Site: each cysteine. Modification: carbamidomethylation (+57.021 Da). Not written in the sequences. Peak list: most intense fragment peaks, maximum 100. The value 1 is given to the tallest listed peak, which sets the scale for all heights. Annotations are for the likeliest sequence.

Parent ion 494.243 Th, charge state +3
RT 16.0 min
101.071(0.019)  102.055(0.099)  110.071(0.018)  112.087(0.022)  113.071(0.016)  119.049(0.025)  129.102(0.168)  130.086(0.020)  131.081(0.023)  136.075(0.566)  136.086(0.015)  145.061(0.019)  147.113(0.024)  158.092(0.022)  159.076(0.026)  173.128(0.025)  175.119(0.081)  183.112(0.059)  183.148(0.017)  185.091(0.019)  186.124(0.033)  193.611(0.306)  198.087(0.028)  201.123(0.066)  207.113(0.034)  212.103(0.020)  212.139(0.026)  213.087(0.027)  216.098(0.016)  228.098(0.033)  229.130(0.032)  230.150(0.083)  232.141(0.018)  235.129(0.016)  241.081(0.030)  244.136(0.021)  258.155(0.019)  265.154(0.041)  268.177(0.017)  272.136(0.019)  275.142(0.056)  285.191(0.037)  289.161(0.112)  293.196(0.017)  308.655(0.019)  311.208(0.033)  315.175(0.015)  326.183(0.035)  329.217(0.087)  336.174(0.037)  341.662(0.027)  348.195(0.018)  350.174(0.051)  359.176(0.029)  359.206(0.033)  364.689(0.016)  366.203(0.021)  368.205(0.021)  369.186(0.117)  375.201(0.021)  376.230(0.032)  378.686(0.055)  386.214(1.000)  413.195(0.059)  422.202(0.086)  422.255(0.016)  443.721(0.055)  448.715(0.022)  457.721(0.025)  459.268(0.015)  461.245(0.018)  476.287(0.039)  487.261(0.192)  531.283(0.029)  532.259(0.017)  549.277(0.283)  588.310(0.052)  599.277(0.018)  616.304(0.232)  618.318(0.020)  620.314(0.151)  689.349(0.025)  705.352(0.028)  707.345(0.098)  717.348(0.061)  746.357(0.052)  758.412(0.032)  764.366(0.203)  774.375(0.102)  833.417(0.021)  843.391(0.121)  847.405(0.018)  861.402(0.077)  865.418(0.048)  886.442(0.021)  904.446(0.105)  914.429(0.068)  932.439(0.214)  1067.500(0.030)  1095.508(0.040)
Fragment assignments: 175.119 (y1 +R), 232.141 (y2 +G), 289.161 (y3 +G), 386.214 (y4 +P), 193.611 (y4++), 549.277 (y5 +Y), 275.142 (y5++), 620.314 (y6 +A), 707.345 (y7 +S), 764.366 (y8 +G), 865.418 (y9 +T), 258.155 (b2 +RT), 359.206 (b3 +T), 487.261 (b4 +Q), 244.136 (b4++), 616.304 (b5 +E), 308.655 (b5++), 717.348 (b6 +T), 359.176 (b6++), 774.375 (b7 +G), 861.402 (b8 +S), 932.439 (b9 +A), 1095.508 (b10 +Y), 158.092 (y1-NH3), 272.136 (y3-NH3), 368.205 (y4-H2O), 369.186 (y4-NH3), 746.357 (y8-H2O), 847.405 (y9-H2O), 235.129 (b4-H2O++), 599.277 (b5-NH3), 350.174 (b6-H2O++), 378.686 (b7-H2O++), 843.391 (b8-H2O), 422.202 (b8-H2O++), 914.429 (b9-H2O), 457.721 (b9-H2O++), 459.268 (a4), 588.310 (a5), 904.446 (a9), 131.081 (internal-TG-CO), 145.061 (internal-GS), 159.076 (internal-TG), 198.087 (internal-GSA-H2O), 212.103 (internal-PGG), 216.098 (internal-GSA), 101.071 (imm(Q)), 102.055 (imm(E)), 112.087 (imm(R-NH3)), 136.075 (imm(Y))
Peptide call: RTTQETGSAYPGGR (0.99)
Modified residues: none; Monoisotopic mass: 1479.7066 Da; Intensity explained: 75%; Bond coverage: 12 of 13

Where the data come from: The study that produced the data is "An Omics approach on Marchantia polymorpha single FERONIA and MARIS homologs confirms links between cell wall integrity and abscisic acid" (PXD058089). Taxonomy: Marchantia polymorpha. Conditions of this sample: run type: fraction series; material: thallus with rhizoids; pooled conditions: Tak-1, Tak-2, Mpfer-1, Mpmri-1; extract: strong cation exchange fractionation; fraction: SCX fraction 8. Proteins were cut into peptides with trypsin. Peptides were fragmented with HCD and the spectra were recorded on Q Exactive Plus.